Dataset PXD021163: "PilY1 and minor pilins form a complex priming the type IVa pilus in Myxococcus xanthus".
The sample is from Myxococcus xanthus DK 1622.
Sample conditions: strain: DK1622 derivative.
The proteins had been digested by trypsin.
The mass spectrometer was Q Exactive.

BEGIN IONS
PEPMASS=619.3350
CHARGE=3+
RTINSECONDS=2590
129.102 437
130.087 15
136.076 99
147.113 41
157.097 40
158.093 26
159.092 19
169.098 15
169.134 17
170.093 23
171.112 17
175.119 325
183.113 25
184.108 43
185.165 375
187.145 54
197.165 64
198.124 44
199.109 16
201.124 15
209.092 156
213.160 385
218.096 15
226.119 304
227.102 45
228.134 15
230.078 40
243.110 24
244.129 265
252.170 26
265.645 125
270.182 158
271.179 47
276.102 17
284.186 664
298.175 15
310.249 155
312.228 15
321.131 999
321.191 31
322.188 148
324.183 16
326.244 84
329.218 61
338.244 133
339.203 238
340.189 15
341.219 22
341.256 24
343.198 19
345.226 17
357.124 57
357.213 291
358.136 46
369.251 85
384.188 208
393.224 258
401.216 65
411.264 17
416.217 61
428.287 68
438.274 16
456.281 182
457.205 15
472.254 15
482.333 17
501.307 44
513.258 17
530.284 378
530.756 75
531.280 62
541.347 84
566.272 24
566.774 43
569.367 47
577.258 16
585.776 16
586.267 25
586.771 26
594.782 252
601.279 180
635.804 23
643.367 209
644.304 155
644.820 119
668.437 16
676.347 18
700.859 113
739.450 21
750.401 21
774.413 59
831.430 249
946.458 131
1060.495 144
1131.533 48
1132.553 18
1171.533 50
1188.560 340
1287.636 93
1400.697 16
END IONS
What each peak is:
- y1, 175.119
- y2, 322.188
- y3, 393.224
- y4, 530.284
- y4++, 265.645
- y5, 643.367
- y6, 774.413
- y7, 831.430
- y7++, 416.217
- y8, 946.458
- y9, 1060.495
- y9++, 530.756
- y10, 1131.533
- y10++, 566.272
- y11, 1188.560
- y11++, 594.782
- y12, 1287.636
- y13++, 700.859
- y14++, 750.401
- b2, 244.129
- b3, 357.213
- b4, 456.281
- b5, 569.367
- b6, 668.437
- y1-NH3, 158.093
- y4-NH3, 513.258
- y11-NH3, 1171.533
- y11-H2O++, 585.776
- y11-NH3++, 586.267
- y12-NH3++, 635.804
- b2-H2O, 226.119
- b2-NH3, 227.102
- b3-H2O, 339.203
- b3-NH3, 340.189
- b4-H2O, 438.274
- a3, 329.218
- a4, 428.287
- int VG-CO, 129.102
- int VG, 157.097
- int LV-CO, 185.165
- int LV, 213.160
- int VGA, 228.134
- int ND, 230.078
- int GAN, 243.110
- int LVG, 270.182
- int VLV, 312.228
- int LVL, 326.244
- int LVGA, 341.219
- int KLV, 341.256
- int GAND, 358.136
- int VLVG, 369.251
- y11-NH3++ isotope, 586.771
Likeliest peptide: DKLVLVGANDGMLHAFR
Confidence: 99%
Mass error: +3.1 ppm; Explained intensity: 62%; Bond coverage: 15 of 16; Protein match: Uncharacterized protein (MXAN_1365, Q1DCK1); Taxon: Myxococcus xanthus; Residues the ladder does not order: D1-K2